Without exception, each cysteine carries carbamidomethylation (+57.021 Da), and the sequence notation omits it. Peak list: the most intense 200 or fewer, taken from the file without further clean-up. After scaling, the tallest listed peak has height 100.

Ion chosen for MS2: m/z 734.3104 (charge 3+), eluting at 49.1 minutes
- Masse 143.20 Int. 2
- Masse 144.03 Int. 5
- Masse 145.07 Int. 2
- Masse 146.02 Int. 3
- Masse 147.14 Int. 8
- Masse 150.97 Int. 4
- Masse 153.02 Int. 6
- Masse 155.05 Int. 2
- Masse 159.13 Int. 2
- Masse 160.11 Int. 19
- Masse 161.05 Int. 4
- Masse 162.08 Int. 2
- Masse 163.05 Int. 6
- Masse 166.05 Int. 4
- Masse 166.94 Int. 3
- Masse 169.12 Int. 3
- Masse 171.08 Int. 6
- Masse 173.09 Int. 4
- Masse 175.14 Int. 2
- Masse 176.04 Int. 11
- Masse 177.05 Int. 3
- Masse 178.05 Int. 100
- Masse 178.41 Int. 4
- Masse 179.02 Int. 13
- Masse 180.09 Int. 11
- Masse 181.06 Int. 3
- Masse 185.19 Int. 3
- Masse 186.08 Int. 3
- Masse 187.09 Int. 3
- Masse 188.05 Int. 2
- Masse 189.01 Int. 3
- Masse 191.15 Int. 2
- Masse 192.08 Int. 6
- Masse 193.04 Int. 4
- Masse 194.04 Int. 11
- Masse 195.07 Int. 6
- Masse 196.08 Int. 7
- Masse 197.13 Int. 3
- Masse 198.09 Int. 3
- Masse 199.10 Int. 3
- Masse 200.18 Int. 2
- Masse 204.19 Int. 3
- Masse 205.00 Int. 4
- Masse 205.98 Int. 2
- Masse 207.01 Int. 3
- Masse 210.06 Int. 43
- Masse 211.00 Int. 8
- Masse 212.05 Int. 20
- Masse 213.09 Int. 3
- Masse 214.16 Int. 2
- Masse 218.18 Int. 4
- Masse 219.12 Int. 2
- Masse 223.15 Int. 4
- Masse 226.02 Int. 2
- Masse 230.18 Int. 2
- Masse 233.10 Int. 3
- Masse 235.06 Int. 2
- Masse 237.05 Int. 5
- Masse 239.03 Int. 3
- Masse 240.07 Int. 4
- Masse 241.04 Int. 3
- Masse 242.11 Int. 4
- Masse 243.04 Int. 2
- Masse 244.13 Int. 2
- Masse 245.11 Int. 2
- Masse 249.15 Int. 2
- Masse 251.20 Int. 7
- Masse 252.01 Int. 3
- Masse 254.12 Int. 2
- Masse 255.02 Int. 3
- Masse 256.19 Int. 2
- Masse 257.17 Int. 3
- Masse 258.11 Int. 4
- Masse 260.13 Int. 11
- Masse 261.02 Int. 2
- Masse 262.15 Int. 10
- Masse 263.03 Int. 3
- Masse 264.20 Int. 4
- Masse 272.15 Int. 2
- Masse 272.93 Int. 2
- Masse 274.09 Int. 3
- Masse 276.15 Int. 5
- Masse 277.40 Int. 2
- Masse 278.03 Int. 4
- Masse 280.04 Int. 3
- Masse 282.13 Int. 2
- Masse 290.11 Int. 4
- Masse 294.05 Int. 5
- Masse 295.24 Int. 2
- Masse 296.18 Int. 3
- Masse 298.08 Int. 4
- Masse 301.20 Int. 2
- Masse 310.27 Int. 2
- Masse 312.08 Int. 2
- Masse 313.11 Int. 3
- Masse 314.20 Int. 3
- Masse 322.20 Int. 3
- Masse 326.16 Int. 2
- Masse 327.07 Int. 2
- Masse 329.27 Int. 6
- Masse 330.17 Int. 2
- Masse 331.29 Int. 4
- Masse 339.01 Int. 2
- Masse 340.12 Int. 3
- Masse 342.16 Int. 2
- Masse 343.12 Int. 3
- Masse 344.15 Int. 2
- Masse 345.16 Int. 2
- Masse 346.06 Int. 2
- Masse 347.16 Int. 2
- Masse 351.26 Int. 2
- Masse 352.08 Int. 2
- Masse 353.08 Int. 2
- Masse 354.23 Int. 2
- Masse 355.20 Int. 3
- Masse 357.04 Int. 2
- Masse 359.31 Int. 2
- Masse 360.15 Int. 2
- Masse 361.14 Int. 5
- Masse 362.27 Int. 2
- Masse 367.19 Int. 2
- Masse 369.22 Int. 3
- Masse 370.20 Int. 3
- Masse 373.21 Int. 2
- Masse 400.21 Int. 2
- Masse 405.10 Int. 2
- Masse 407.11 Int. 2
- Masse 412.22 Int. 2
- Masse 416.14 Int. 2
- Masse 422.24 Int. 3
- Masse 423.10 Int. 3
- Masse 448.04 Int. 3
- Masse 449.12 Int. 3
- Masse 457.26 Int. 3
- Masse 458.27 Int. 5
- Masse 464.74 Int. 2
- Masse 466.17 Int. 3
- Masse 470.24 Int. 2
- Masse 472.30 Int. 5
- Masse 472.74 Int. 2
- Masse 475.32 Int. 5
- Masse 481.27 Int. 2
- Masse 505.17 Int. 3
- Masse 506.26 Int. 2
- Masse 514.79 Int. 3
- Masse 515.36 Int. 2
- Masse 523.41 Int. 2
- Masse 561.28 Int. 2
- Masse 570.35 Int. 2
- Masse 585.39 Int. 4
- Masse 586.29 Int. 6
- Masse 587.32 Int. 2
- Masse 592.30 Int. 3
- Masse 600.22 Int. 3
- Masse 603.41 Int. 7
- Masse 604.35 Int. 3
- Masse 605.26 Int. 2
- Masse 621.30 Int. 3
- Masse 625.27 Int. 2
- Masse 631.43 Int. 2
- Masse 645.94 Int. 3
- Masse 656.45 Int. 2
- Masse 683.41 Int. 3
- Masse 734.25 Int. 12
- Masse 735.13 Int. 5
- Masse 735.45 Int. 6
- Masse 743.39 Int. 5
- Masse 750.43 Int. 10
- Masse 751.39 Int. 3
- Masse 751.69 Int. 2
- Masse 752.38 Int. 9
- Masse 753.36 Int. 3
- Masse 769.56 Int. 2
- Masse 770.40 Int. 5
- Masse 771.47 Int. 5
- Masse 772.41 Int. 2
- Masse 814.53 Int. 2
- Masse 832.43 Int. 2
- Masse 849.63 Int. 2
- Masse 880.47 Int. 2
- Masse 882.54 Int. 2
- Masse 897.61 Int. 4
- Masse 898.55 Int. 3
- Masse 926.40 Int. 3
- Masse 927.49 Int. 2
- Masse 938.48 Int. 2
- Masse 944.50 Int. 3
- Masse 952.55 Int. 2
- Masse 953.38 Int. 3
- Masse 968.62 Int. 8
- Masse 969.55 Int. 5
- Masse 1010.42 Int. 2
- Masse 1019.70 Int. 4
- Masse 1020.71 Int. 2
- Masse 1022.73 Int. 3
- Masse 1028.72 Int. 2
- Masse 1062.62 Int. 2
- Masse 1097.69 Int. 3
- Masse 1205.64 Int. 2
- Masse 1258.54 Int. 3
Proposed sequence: no peptide assigned
Precursor neutral mass: 2199.909 Da

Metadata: Protease used: trypsin. The fragments were produced by HCD. Fragment masses are of low resolution, good to about 0.5 m/z.